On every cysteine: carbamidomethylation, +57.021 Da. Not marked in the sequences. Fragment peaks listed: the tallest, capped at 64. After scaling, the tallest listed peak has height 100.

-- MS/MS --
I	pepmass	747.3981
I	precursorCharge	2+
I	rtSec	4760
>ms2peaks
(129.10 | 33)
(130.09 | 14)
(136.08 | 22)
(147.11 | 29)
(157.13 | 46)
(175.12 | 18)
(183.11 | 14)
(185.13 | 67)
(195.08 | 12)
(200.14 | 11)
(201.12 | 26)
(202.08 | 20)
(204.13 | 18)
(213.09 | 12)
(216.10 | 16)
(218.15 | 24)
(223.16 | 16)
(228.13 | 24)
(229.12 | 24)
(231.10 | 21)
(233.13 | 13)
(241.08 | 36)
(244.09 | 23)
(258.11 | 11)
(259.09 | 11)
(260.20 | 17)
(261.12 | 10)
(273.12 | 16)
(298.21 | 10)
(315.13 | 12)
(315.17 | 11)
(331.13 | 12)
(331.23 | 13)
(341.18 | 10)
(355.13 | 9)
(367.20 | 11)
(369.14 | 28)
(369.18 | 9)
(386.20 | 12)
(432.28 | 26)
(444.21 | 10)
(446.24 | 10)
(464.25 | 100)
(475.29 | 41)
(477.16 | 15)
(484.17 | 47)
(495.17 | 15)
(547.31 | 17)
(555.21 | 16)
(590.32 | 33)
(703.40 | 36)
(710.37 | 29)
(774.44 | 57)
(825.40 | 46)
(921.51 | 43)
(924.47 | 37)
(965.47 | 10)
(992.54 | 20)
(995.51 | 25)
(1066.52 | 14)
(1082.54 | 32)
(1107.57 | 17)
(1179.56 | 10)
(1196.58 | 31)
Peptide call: LAINSAVDYDTIAK (very strong)
Modified residues: none | Molecular formula: C66H108N16O23 | Theoretical neutral mass: 1492.7773 Da | Intensity explained: 41% | Cleavages seen: 12 of 13 | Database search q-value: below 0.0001 | Protein: ABC transporter, substrate-binding protein, family 5 (HMPREF0397_0924, D5RCI9) | Location: 307-320 | Species: Fusobacterium nucleatum
Explained peaks:
y_1-H2O 129.10
y_1-NH3 130.09
Imm-Y 136.08
y_1 147.11
a_2 157.13
b_2 185.13
y_2-H2O 200.14
y_2-NH3 201.12
y_2 218.15
internal NSA 273.12
b_3 298.21
internal INS 315.17
y_3 331.23
internal AINS 386.20
y_4 432.28
internal DYDT 495.17
y_5 547.31
y_6 710.37
y_7 825.40
y_8 924.47
y_9 995.51
y_10 1082.54
y_11-NH3 1179.56
y_11 1196.58
Apparently also in the isolation window: EEQDAFALDSQLK/2 at m/z 747.36, with b_2 259.09, y_2 260.20, y_4 475.29, y_5 590.32, y_6 703.40, y_7 774.44, y_8 921.51, y_9 992.54, y_10 1107.57

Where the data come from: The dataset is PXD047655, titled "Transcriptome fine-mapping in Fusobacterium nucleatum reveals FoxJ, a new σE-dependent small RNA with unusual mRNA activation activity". Organism(s): Fusobacterium nucleatum subsp. nucleatum ATCC 23726. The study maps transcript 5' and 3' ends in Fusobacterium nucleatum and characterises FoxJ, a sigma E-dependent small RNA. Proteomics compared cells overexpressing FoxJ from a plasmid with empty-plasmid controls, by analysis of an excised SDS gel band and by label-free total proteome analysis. Experimental condition: strain: ATCC 23726; material: cells; genome: NZ_CP028109.1. The peptides come from proteins digested with trypsin. MS instrument: Orbitrap Fusion | fragmentation: HCD.